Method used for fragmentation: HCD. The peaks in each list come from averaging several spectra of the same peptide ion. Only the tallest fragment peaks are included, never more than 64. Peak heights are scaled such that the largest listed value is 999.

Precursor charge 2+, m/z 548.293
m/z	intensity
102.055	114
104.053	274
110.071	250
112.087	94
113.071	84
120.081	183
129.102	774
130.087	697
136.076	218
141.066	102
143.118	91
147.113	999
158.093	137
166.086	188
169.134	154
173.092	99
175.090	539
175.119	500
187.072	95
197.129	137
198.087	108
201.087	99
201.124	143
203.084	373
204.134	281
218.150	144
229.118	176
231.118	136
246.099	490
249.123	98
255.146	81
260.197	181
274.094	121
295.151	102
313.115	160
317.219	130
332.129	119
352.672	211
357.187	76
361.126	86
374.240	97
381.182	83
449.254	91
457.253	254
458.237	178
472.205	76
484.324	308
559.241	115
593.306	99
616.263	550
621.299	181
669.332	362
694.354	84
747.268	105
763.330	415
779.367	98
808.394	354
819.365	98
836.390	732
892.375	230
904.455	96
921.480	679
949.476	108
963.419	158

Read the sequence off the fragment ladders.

Taking the precursor at m/z 548.293 with its charge of 2+, we get a neutral mass of 1094.571 Da.

Beginning at water plus a proton (19.018), read the y ions from the C-terminus:
y1 147.113: +128.095 = K
y2 260.197: +113.084 = L/I
y3 317.219: +57.022 = G
y4 374.240: +57.021 = G
Difference between MH+ and the last y ion: 721.34 = a stretch of undetermined residues

b ladder as read from the N-terminus, with a proton (1.007) as the base:
b(n) 357.187: +356.180 = a stretch of undetermined residues
b(n) 458.237: +101.050 = T
b(n) 621.299: +163.062 = Y
b(n) 779.367: +158.068 = perhaps A + S, or G + T (order unknown)
b(n) 836.390: +57.023 = G
b(n) 949.476: +113.086 = L/I
How far from the last b ion to MH+ minus water? 128.09 = K

Across the two ladders, b 621.299 to the complement of y 374.240: 101.05 = T

Result: [356.180]TYTGGLK, incomplete where a mass is shown. L is written for L/I.

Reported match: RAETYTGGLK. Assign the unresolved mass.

356.180 Da is RAE, whose residues add up to 356.181.
Whole peptide: calculated 1094.572 Da, measured 1094.571.

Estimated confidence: 99%
Ions assigned: 147.113 -> y1 +K | 260.197 -> y2 +L | 317.219 -> y3 +G | 374.240 -> y4 +G | 357.187 -> b3 +RAE | 458.237 -> b4 +T | 621.299 -> b5 +Y | 779.367 -> b7 +TG | 836.390 -> b8 +G | 949.476 -> b9 +L | 129.102 -> y1-H2O | 130.087 -> y1-NH3 | 352.672 -> b6-H2O++ | 381.182 -> b7-H2O++ | 819.365 -> b8-NH3 | 593.306 -> a5 | 808.394 -> a8 | 921.480 -> a9 | 102.055 -> Imm-E | 112.087 -> Imm-R-NH3 | 136.076 -> Imm-Y